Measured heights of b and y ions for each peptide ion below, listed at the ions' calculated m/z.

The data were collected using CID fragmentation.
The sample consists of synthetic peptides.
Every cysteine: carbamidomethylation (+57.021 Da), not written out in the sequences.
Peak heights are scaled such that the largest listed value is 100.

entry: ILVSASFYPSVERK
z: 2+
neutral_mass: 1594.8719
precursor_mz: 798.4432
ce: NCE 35
masses: [227.175,303.214,326.244,413.276,432.257,439.740,484.313,513.274,531.325,556.790,571.345,592.309,618.357,635.825,685.359,715.410,718.413,725.390,741.901,878.473,881.477,978.529,1025.542,1065.562,1112.573,1164.630,1183.611,1270.643,1293.672,1369.711,1449.774,1482.795]
heights: [2,7,3,2,5,2,4,2,2,4,2,5,6,17,54,100,5,3,15,58,6,1,35,1,52,1,14,27,2,12,3,1]
ann: ["b2","y2","b3","b4","y3","y7^2","b5","y8^2","y4","y9^2","b6","y10^2","y5","y11^2","y12^2","y6","b7","b13^2","y13^2","y7","b8","b9","y8","b10","y9","b11","y10","y11","b12","y12","b13","y13"]

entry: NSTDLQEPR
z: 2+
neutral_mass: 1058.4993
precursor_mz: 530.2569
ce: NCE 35
masses: [175.119,202.082,272.172,303.130,321.682,379.196,401.214,418.157,429.719,473.235,642.357,659.299,757.384,788.342,858.432,885.395,945.464]
heights: [4,29,75,5,1,1,59,17,15,22,43,24,65,33,100,1,2]
ann: ["y1","b2","y2","b3","y5^2","y6^2","y3","b4","y7^2","y8^2","y5","b6","y6","b7","y7","b8","y8"]

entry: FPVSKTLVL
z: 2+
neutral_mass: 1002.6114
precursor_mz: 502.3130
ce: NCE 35
masses: [231.170,245.128,280.166,287.202,330.689,330.718,344.197,344.254,380.252,387.231,428.779,431.229,436.766,445.302,559.324,573.397,660.372,660.429,759.497,773.456,856.550,872.524]
heights: [5,15,1,1,1,1,8,8,3,2,100,2,27,3,4,4,27,27,41,10,5,17]
ann: ["y2","b2","b5^2","y5^2","b6^2","y6^2","b3","y3","y7^2","b7^2","y8^2","b4","b8^2","y4","b5","y5","b6","y6","y7","b7","y8","b8"]

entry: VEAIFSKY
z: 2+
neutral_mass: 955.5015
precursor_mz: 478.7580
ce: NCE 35
masses: [182.081,229.118,272.642,300.155,310.176,329.184,388.221,397.208,413.239,429.224,544.277,560.308,647.340,657.361,728.398,775.435,857.440]
heights: [17,46,1,25,7,1,5,13,22,1,53,8,7,25,100,23,6]
ann: ["y1","b2","y4^2","b3","y2","y5^2","b7^2","y3","b4","y7^2","y4","b5","b6","y5","y6","b7","y7"]

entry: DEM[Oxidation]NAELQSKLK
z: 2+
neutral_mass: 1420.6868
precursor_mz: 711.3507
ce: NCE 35
masses: [245.077,260.197,388.292,392.112,423.258,458.777,475.324,506.155,515.798,577.192,589.316,603.382,638.298,653.837,716.466,819.319,845.509,916.546,947.378,1030.589,1034.410,1162.505,1177.625,1275.589,1306.667]
heights: [7,17,8,13,1,9,41,7,7,32,100,40,14,99,25,12,75,55,9,45,7,8,8,24,1]
ann: ["b2","y2","y3","b3","y7^2","y8^2","y4","b4","y9^2","b5","y10^2","y5","b11^2","y11^2","y6","b7","y7","y8","b8","y9","b9","b10","y10","b11","y11"]

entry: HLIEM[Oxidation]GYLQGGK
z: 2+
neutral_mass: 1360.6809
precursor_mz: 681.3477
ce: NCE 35
masses: [204.134,251.150,261.156,333.184,349.171,361.695,364.234,389.214,430.702,435.213,487.244,493.277,499.734,502.298,556.276,579.784,608.295,612.818,640.312,665.362,697.334,722.383,860.397,869.419,973.481,998.461,1101.540,1111.545,1158.561,1215.583,1224.629]
heights: [1,44,9,1,1,1,11,5,1,1,1,10,1,8,1,2,1,7,20,3,3,17,8,16,12,45,14,100,3,4,14]
ann: ["y2","b2","y3","y6^2","b6^2","y7^2","b3","y4","b7^2","y8^2","b8^2","b4","y9^2","y5","y10^2","b10^2","b11^2","y11^2","b5","y6","b6","y7","b7","y8","b8","y9","b9","y10","b10","b11","y11"]

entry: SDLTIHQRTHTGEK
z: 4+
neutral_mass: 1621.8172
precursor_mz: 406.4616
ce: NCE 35
masses: [147.113,167.092,191.099,203.066,217.616,224.782,276.155,276.816,286.145,316.150,317.838,319.502,333.177,334.174,351.521,365.188,397.207,414.720,417.198,430.890,434.225,436.565,449.897,474.260,478.749,492.911,512.602,526.778,530.282,547.279,571.283,595.307,603.821,654.344,667.341,672.331,674.342,768.400,828.432,956.491]
heights: [1,1,1,8,1,1,1,1,1,1,1,1,1,1,1,3,18,1,1,3,1,20,1,100,3,3,18,1,1,3,1,1,2,2,1,1,1,1,1,1]
ann: ["y1","y3^2","y5^3","b2","y4^2","y6^3","y2","y7^3","y5^2","b3","b8^3","y8^3","y3","b6^2","b9^3","y9^3","b10^3","y7^2","b4","b11^3","y4","y11^3","b12^3","y12^3","y8^2","b13^3","y13^3","b9^2","b5","y9^2","y5","b10^2","y10^2","y11^2","b6","y6","b12^2","y13^2","y7","y8"]

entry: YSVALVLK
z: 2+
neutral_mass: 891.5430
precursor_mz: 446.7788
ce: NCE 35
masses: [147.113,251.103,260.197,272.197,321.731,350.171,359.265,365.247,421.208,472.349,534.292,543.386,633.361,642.455,729.487,746.445]
heights: [2,39,4,1,3,2,7,1,3,9,1,38,2,100,25,2]
ann: ["y1","b2","y2","y5^2","y6^2","b3","y3","y7^2","b4","y4","b5","y5","b6","y6","y7","b7"]